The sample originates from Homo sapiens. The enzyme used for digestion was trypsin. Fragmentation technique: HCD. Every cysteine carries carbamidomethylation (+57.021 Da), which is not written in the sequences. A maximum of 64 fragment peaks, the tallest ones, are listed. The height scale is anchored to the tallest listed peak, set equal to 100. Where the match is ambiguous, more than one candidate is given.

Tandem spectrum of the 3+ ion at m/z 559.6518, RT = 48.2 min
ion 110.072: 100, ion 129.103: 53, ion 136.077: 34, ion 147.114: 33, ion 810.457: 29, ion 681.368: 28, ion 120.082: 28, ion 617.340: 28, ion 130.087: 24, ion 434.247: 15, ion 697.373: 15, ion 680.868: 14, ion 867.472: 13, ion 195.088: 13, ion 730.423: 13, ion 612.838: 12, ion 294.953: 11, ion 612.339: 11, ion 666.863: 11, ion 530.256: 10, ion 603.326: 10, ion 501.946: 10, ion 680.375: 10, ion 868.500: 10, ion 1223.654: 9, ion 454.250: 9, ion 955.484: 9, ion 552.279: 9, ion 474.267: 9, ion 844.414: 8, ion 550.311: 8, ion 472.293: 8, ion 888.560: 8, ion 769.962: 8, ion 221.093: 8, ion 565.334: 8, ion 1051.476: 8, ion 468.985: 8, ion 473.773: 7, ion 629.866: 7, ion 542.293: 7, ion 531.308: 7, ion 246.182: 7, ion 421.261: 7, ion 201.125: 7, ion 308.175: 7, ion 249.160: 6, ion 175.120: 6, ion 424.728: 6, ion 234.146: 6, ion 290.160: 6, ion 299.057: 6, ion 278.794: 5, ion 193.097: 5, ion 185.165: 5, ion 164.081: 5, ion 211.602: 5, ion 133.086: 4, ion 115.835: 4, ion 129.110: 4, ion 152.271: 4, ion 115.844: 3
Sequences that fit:
- HGILQ[+0.9840]FLHIYHAVK | very strong
Molecular formula: C81H121N21O18
Precursor error: +8.2 ppm
Bond coverage: 11 of 13
Source protein: Glutamate--cysteine ligase catalytic subunit (GCLC, P48506)
Annotation: 147.114 y1, 246.182 y2, 617.340 y5, 730.423 y6, 867.472 y7, 434.247 y7 2+, 195.088 b2, 308.175 b3, 421.261 b4, 697.373 b6, 810.457 b7, 474.267 b8 2+, 1223.654 b10, 612.339 b10 2+, 680.868 b11 2+, 129.103 y1-H2O, 130.087 y1-NH3, 290.160 b3-H2O, 603.326 b10-H2O 2+, 110.072 immonium H, 120.082 immonium F, 136.077 immonium Y, 612.838 b10 2+ isotope